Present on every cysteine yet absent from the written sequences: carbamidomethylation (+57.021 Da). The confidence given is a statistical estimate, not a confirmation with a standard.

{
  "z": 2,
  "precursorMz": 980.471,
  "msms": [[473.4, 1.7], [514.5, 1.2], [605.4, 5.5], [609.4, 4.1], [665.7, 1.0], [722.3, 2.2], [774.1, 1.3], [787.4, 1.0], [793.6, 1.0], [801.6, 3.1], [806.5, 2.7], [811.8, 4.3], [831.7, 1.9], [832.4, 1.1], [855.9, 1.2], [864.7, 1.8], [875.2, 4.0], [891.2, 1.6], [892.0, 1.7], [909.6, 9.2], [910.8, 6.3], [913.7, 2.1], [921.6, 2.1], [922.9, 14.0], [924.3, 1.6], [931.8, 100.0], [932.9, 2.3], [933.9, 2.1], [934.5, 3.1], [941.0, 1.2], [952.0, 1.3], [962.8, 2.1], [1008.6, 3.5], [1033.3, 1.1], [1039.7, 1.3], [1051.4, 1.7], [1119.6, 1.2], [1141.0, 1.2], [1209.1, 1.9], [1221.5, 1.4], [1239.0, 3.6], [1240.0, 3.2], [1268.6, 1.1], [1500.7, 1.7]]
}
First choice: [Acetyl]-ATSGTYVTEVPLKGS[Phospho]AEK
Estimated confidence: near certain, 99%
Not ruled out: none
Molecular formula: C82H135N20O33P
Calculated mass: 1958.9238 Da
Intensity explained: 63%
Observed mass: 1958.927 Da
Fragment assignments:
| m/z | ion |
|---|---|
| 909.6 | y8 |
| 1008.6 | y9 |
| 801.6 | y14^2 |
| 722.3 | b7 |
| 473.4 | y5-H3PO4 |
| 1039.7 | y10-H3PO4 |
| 875.2 | y17-H3PO4^2 |
| 605.4 | b6-H2O |
| 934.5 | b9-H2O |
| 931.8 | prec-H3PO4^2 |

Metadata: Sample origin: Arabidopsis thaliana. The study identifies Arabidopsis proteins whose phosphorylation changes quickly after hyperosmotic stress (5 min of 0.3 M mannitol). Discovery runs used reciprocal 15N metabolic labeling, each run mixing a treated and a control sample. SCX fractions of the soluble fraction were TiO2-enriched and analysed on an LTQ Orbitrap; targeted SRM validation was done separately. Recorded for this sample: strain: Columbia-0; genotype: wild type; time: 10 d growth, 5 min treatment; medium: modified Murashige and Skoog liquid medium with 1% sucrose; extract: soluble fraction, phosphopeptides enriched by TiO2; fraction: SCX fraction 4. These spectra were measured on LTQ Orbitrap. Fragment tolerance: 0.5 m/z.